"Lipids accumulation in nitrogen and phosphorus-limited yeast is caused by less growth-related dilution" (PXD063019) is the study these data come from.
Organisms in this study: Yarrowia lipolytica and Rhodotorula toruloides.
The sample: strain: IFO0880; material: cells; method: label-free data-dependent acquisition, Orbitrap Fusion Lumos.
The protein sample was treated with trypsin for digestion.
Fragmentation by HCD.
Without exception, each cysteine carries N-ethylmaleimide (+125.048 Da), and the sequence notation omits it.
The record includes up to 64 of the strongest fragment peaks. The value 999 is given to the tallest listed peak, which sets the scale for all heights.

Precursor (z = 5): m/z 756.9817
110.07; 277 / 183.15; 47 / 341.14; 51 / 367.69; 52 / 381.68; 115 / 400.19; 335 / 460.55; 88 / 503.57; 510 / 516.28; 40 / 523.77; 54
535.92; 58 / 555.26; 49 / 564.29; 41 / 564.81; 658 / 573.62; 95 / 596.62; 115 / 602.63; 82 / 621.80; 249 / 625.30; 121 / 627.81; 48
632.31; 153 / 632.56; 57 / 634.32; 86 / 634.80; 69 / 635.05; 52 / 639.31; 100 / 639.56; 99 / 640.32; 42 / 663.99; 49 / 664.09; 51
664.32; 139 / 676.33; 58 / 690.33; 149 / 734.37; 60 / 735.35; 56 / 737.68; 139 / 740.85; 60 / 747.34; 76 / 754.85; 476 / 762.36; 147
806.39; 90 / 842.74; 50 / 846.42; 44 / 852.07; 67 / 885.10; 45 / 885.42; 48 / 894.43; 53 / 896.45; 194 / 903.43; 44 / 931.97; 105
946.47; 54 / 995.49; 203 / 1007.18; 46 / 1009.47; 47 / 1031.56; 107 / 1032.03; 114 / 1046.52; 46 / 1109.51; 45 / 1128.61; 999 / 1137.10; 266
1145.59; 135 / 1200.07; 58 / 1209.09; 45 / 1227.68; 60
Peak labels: {"y_10": 1128.61, "y_10++": 564.81, "b_14+++": 503.57, "b_14++": 754.85, "b_4": 400.19, "H immonium": 110.07, "y_21++": 1137.10, "b_12++": 621.80, "b_19++": 995.49, "y_16++": 896.45, "b_13++": 690.33, "b_7": 762.36, "b_6": 625.30, "b_7++": 381.68, "y_19++": 1032.03, "y_9": 1031.56, "y_17++": 931.97, "b_16+++": 573.62, "b_23+++": 806.39, "b_13+++": 460.55, "b_17+++": 602.63, "b_24+++": 852.07, "y_11": 1227.68, "b_23-H2O++": 1200.07, "b_15+++": 535.92, "b_17-H2O++": 894.43, "DPQ internal": 341.14, "y_28+++": 1007.18, "b_25+++": 885.10, "b_17++": 903.43, "b_18+++": 640.32, "y_9++": 516.28}
ID: GRADPQHPSPAQHEPLSIAPQDSHVPPSISLQQMK, fairly confident
Formula: C163H258N50O52S
Calculated mass: 3779.8802 Da
Mass error: -2.1 ppm
Explained intensity: 73%
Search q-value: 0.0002
Order not shown by the fragments: G1-D4, P5-Q6, P8-Q12, P20-S23, P27-K35